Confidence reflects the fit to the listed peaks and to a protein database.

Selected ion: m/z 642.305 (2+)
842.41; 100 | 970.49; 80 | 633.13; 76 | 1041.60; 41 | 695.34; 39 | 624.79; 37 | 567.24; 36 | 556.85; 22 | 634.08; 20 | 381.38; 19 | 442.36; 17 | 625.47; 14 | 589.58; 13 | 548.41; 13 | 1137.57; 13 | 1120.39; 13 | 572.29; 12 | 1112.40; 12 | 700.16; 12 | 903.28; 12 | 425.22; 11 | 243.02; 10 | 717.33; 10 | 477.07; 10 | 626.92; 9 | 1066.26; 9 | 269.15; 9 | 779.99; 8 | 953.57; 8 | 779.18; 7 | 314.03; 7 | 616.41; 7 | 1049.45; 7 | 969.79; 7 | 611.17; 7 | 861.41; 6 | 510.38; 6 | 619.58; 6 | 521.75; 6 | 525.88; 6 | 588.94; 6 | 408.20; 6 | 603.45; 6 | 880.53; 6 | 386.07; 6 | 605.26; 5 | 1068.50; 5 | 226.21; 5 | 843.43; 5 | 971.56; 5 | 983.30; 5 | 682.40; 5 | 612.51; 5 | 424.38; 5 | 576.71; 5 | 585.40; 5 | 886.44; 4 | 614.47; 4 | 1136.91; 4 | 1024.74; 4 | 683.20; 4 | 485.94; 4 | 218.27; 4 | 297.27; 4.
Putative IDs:
1. GNAAQFQGEYAK: 0.99
Modified residues: none | Explained intensity: 68% | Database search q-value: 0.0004 | From protein: HAMP domain-containing protein (FXB42_13780, A0A5D0WIE9) | Protein's organism: Acetobacterium wieringae | Neutral mass: 1282.595 Da | Order not shown by the fragments: G1-N2
Explained peaks: y2 (218.27), b3-NH3 (226.21), b3 (243.02), b4-NH3 (297.27), b4 (314.03), y3 (381.38), b5-H2O (424.38), b5-NH3 (425.22), b5 (442.36), y8^2 (485.94), y4 (510.38), y10^2 (556.85), y5 (567.24), b6-NH3 (572.29), prec-H2O^2 (633.13), y6 (695.34), b7 (717.33), y7 (842.41), y7 isotope (843.43), b9-NH3 (886.44), b9 (903.28), y8-NH3 (953.57), y8 (970.49), y8 isotope (971.56), y9 (1041.60), b10-NH3 (1049.45), b10 (1066.26), y10 (1112.40), b11-NH3 (1120.39), b11 (1137.57)

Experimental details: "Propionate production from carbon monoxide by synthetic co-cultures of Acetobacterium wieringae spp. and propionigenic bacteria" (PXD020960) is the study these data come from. Species in the dataset: Acetobacterium wieringae and Anaerotignum neopropionicum DSM 3847. Sample conditions: strain: Acetobacterium wieringae strain JM + Anaerotignum neopropionicum DSM 3847; material: cell pellet; treatment: carbon monoxide with 20 mM acetate; medium: basal medium with 1 mM formate, 0.1 g/L yeast extract, 20 mM acetate, CO/N2/CO2 (50:30:20) headspace; time: day 15; extract: SDS lysate, in-gel trypsin digest; fraction: gel slice 1. The digest was prepared with trypsin. Fragmentation was carried out by CID, with LTQ Orbitrap as the instrument. Fragment masses are of low resolution, good to about 0.5 m/z.